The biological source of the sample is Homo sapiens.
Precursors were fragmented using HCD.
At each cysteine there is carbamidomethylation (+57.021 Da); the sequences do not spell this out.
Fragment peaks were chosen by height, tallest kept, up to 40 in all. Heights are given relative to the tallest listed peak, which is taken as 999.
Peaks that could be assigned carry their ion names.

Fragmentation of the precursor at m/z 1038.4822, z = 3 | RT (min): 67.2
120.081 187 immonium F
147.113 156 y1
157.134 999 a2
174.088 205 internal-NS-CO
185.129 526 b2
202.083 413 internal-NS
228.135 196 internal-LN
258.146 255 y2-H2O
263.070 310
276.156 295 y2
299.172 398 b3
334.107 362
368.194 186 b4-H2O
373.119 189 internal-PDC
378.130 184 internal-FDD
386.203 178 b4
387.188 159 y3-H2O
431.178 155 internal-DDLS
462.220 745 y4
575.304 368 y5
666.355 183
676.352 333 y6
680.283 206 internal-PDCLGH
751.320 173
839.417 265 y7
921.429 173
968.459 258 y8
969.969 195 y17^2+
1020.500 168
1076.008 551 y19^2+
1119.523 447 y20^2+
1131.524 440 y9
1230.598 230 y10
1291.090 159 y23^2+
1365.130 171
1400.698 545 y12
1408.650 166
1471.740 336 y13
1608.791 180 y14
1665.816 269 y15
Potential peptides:
  ALNSFDDLSPDCLGHAGLVYEYTLGEEK 99%
Formula: C137H205N33O48S; Calculated mass: 3112.4335 Da; Explained intensity: 86%; Protein: T-complex protein 1 subunit zeta (CCT6A, P40227); Protein positions: 332-359; Taxon: Homo sapiens; Order taken from the database: A1-L2, D6-L8, P10-D11, C12-L13, G17-L18, G25-E26